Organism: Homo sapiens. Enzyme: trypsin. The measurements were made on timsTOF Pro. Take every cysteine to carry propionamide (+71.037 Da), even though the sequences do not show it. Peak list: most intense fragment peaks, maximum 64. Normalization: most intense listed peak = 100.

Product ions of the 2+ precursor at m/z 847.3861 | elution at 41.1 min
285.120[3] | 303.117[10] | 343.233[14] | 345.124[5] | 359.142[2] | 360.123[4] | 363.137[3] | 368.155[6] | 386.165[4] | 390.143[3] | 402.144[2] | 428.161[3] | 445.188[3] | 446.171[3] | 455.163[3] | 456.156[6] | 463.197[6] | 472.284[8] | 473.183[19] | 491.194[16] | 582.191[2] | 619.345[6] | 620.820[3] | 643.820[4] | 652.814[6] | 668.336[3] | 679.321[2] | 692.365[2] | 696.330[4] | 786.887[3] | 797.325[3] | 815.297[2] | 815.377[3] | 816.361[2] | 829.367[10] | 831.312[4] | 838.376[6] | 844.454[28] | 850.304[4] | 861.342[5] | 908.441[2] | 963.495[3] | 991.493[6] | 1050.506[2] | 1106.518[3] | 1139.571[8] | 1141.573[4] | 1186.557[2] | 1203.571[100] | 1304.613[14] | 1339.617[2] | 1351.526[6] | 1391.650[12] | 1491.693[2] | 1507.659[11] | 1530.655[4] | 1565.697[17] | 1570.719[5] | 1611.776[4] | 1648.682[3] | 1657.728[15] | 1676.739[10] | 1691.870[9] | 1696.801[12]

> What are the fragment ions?
y3 +PVK at 343.233, y5 +FE at 619.345, y7 +PQ at 844.454, y8 +M(+15.99) at 991.493, y9 +D at 1106.518, y10 +P at 1203.571, y11 +T at 1304.613, y11^2+ at 652.814, y12 +S at 1391.650, y12^2+ at 696.330, y13 +C at 1565.697, b4 at 390.143, b5 +T at 491.194, b8 +PDM(+15.99) at 850.304, b12 at 1351.526, y10-CH4SO at 1139.571, y10-NH3 at 1186.557, b5-H2O at 473.183, a5 at 463.197, p-CH4SO^2+ at 815.377, p-H2O^2+ at 838.376, int. PDM(+15.99) at 360.123

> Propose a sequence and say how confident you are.
1. GACSTPDM(+15.99)PQFEPVK 99%

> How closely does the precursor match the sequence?
The calculated m/z is 847.3816, so the error is +5.3 ppm.

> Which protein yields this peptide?
Band 4.1-like protein 1 (EPB41L1, Q9H4G0), residues 682 to 696.

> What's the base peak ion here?
m/z 1203.571 is y10: the last 10 residues (PDMPQFEPVK), charge 1+.